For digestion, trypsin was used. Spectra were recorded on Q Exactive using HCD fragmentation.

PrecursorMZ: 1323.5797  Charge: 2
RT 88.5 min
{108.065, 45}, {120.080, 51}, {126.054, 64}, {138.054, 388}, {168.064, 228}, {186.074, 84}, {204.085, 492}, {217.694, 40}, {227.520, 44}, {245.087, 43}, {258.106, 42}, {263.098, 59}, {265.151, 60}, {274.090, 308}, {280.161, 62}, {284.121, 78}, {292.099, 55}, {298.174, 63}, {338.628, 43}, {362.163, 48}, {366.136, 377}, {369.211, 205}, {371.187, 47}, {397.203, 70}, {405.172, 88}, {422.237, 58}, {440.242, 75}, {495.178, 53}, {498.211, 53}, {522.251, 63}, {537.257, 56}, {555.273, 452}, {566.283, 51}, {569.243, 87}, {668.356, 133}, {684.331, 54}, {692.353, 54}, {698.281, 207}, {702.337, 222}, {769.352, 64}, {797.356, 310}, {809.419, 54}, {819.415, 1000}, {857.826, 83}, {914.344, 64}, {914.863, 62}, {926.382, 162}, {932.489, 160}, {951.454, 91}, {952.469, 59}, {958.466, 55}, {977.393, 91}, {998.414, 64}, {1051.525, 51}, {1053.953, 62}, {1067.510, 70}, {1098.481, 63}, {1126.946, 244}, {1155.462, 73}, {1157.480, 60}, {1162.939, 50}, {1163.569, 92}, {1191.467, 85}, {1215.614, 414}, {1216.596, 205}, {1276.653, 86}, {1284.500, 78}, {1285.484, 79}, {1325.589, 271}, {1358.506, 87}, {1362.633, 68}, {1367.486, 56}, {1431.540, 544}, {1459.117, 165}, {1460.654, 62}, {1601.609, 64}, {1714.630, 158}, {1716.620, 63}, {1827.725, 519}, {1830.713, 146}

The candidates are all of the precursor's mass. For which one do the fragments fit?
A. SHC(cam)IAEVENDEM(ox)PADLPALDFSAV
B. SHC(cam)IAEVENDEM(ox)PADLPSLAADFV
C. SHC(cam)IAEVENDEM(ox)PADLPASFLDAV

B; SHC(cam)IAEVENDEM(ox)PADLPSLAADFV.

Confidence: very high
Annotation: 819.415 y8, 1431.540 b12, 1827.725 b16, 555.273 PSLAAD internal, 1215.614 y12, 797.356 b7, 698.281 b6, 369.211 PSLA internal, 926.382 b8, 932.489 y9, 1714.630 b15, 405.172 AADF internal, 569.243 b5, 857.826 b15(2+), 1284.500 b11, 284.121 PAD internal, 440.242 PSLAA internal, 1155.462 b10, 397.203 PADL internal, 1362.633 y13, 522.251 y5, 298.174 LPS internal, 1098.481 b20(2+), 1053.953 b19-18(2+), 280.161 LPS-18 internal, 265.151 y2, 498.211 b4, 120.080 immonium F, 362.163 y3-18, 371.187 LAAD internal, 258.106 AAD internal